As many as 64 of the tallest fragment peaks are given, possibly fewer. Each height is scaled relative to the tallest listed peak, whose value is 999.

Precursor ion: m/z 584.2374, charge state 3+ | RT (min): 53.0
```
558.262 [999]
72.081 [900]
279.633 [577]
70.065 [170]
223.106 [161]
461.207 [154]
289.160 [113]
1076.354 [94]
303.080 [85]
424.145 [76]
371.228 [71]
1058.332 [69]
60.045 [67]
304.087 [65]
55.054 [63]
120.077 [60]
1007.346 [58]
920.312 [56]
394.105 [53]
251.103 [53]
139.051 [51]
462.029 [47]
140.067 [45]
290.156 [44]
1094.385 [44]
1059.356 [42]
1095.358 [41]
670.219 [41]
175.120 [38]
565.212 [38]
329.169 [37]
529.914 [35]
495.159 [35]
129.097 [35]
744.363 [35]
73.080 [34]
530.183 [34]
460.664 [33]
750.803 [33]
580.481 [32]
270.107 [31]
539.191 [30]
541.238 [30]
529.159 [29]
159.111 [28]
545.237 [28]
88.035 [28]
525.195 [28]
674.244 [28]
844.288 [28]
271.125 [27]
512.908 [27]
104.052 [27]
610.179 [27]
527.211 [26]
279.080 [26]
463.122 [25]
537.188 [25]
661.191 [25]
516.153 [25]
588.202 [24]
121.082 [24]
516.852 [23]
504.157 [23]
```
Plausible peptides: {"SYFEM(+15.99)MDSSVPGDNR": "probable", "SYFEMM(+15.99)DSSVPGDNR": "unlikely"}
Modified residues: oxidation on M5
Molecular formula: C72H107N19O28S2
Precursor mass error: -4.0 ppm
Backbone bonds with an ion: 10 of 14
Source protein: PHA granule-associated protein PhaP (phaP, I3R9Z2)
Taxon: Haloferax mediterranei
Neutral mass: 1749.690 Da
Marked peaks, taking the likeliest candidate: y5 = 558.26; imm V = 72.08; y5^2+ = 279.63; imm P = 70.07; a2 = 223.11; y4 = 461.21; y2 = 289.16; b9-H2O = 1076.35; a1 = 60.05; b8 = 1007.35; b7 = 920.31; b2 = 251.10; b9 = 1094.39; y1 = 175.12; y6^2+ = 329.17; y7 = 744.36; y13^2+ = 750.80; int(PGD) = 270.11; y5-NH3 = 541.24; b5 = 674.24; y5-NH3^2+ = 271.13; imm M = 104.05; b4 = 527.21; int(M(+15.99)M) = 279.08

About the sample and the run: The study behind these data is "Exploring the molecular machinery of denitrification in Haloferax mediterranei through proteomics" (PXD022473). organism=Haloferax mediterranei ATCC 33500. Sample details: strain: R-4 (ATCC 33500); material: membrane fraction (detergent micelles); genotype: wild type; treatment: anaerobic with 50 mM nitrate (denitrifying); time: 6 days anaerobic incubation; medium: 20% salt water with 0.5% yeast extract; extract: Triton X-100 solubilised membrane proteins; method: reversed-phase peptide LC, positive ESI QTOF, Auto MS/MS. Protease for the digest: trypsin. Fragmentation type: CID.